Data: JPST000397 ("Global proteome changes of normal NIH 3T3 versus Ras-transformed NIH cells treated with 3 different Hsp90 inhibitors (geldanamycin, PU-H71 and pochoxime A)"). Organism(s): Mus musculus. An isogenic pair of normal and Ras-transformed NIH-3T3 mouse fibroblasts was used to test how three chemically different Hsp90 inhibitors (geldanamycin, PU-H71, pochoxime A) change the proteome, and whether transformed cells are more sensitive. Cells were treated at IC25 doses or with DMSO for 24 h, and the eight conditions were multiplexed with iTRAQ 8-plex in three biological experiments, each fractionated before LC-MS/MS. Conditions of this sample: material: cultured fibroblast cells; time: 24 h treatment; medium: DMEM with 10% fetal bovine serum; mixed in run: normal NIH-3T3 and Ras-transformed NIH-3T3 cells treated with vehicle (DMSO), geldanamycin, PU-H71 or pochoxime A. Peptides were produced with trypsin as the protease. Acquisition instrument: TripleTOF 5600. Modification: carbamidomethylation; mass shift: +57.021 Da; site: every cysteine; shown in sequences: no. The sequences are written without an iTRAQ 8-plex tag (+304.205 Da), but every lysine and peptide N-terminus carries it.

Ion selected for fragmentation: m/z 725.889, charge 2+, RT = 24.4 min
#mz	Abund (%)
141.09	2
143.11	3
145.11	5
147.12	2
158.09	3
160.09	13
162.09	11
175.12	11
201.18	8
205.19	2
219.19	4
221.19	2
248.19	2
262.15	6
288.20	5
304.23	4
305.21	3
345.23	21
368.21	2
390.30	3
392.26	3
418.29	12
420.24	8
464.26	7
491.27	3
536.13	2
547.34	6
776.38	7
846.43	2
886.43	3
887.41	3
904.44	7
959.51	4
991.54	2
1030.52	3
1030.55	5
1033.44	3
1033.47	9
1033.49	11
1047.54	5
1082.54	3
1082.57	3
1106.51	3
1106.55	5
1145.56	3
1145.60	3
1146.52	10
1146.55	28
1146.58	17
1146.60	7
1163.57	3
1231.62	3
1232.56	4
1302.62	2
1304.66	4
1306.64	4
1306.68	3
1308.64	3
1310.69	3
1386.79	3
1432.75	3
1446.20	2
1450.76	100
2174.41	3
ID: LEQGGMADGLR - 90%
Modifications: only the fixed ones | Formula: C53[13C]7H103N18[15N]O20S | Bonds covered: 6 of 10 | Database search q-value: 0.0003 | Organism: Mus musculus | Order taken from the database: G4-D8
Fragment matches: 175.12 y1, 288.20 y2, 345.23 y3, 776.38 y8, 904.44 y9, 1033.47 y10, 418.29 b1, 547.34 b2, 1106.55 b8, 1163.57 b9, 158.09 y1-NH3, 886.43 y9-H2O, 887.41 y9-NH3, 1145.56 b9-H2O, 1146.55 b9-NH3, 390.30 a1, 1450.76 precursor, 305.21 tag ion